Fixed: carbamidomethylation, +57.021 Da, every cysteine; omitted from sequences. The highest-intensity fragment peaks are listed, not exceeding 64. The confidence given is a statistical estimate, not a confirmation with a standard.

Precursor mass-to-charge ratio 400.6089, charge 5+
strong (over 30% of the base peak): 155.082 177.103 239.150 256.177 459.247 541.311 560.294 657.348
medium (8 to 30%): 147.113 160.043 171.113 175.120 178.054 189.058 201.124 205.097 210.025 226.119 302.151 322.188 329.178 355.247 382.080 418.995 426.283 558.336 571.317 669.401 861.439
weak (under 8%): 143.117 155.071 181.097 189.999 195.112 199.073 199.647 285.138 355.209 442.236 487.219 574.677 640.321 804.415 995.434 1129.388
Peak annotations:
657.348,y5
155.082,internal PG
239.150,b2-17
177.103,internal GF-28
541.311,b5
256.177,b2
560.294,y4
459.247,y3
355.247,b3
175.120,y1
322.188,y2
861.439,y7
171.113,internal VA
426.283,b4
329.178,y5^2+
302.151,internal PGF
669.401,b6
205.097,internal GF
640.321,y5-17
804.415,y6
487.219,internal DKQD
143.117,internal VA-28
ID: VRVADKQDEPGFPTHFR
Confidence: near certain, 99%
Alternatives: none found
Modifications: none
Elemental formula: C89H135N27O26
Theoretical neutral mass: 1998.0072 Da
Protein: Uncharacterized protein (LtaPh_3634700, A0A640KUV3)
Location: 86-102
Taxon: Leishmania tarentolae
Precursor neutral mass: 1998.008 Da

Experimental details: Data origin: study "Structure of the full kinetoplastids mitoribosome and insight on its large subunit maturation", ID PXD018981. Species listed for the study: Leishmania tarentolae and Trypanosoma cruzi cruzi. Cleaved with trypsin. For these measurements the instrument was Q Exactive and fragmentation was done by HCD.